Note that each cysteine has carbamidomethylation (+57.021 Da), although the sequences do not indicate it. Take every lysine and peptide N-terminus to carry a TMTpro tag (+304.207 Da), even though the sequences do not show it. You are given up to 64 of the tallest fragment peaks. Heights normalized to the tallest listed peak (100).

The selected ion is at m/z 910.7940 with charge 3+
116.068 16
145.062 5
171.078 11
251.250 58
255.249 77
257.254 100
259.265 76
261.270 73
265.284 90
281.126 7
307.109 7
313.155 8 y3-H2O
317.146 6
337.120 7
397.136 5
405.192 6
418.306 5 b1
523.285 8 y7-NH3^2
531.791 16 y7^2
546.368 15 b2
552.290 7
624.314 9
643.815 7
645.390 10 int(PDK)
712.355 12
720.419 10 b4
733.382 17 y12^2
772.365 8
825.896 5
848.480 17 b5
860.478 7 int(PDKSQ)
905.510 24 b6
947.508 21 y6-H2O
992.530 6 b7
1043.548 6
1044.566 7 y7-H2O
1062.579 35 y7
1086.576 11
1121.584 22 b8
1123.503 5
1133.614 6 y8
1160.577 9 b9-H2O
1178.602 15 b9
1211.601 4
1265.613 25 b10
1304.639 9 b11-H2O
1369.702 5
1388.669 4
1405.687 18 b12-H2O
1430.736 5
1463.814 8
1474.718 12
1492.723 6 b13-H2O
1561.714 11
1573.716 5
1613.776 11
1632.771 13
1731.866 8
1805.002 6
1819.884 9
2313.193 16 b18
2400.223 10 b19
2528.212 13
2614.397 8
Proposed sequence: LQSSQGSEGSGTSSAPDKSQSP
Certainty: confident, 99%
Chemical formula: C99[13C]14H186N28[15N]4O45
Calculated monoisotopic mass: 2729.3601 Da
Share of listed intensity explained: 32%
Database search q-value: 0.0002
Observed mass: 2729.360 Da
Order not shown by the fragments: G11-S14, P16-K18, Q20-P22

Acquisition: Sample source (organism): Cricetulus griseus. Recorded for this sample: run type: fraction series; strain: CHO-K1 GS; material: cells; extract: tryptic peptides, high pH reversed-phase fraction; fraction: fraction 2. The digestion used trypsin. Instrument used: timsTOF Pro.